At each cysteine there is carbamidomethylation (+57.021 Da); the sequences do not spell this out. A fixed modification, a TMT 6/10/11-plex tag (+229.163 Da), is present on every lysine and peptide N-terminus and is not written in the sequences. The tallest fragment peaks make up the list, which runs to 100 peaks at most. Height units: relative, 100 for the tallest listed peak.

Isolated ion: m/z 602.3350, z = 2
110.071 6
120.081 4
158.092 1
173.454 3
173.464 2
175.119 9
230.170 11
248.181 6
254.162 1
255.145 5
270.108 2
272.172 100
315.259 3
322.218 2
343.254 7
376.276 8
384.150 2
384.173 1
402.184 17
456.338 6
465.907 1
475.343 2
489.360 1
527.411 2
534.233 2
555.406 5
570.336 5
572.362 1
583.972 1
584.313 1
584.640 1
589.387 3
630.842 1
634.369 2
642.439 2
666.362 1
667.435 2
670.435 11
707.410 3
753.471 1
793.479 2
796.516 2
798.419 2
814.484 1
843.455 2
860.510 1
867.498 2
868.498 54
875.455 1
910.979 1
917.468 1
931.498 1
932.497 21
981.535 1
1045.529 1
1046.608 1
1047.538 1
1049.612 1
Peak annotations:
y1 175.12
y2 272.17
y4 534.23
b1 343.25
b2 456.34
b3 555.41
b4 670.44
b6 932.50
y1-NH3 158.09
y2-H2O 254.16
y2-NH3 255.15
b5-CH4SO 753.47
b6-CH4SO 868.50
a1 315.26
a3 527.41
a4 642.44
precursor-CH4SO^2 570.34
whole tag 230.17
Best match: LLVDM[Oxidation]DPR
Confidence: very high, 99%
Modified residues: oxidation on M5
Chemical formula: C49[13C]4H91N12[15N]O16S
Calculated mass: 1202.6532 Da
Intensity explained: 72%
Protein: Mitochondrial enolase superfamily member 1 (ENOSF1, Q7L5Y1)
Species: Homo sapiens

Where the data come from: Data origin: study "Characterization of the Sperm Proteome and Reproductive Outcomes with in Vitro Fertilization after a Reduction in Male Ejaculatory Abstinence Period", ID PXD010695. Organism: Homo sapiens. Peptides were generated by digestion with trypsin. The instrument was Orbitrap Fusion, and the fragmentation method was HCD.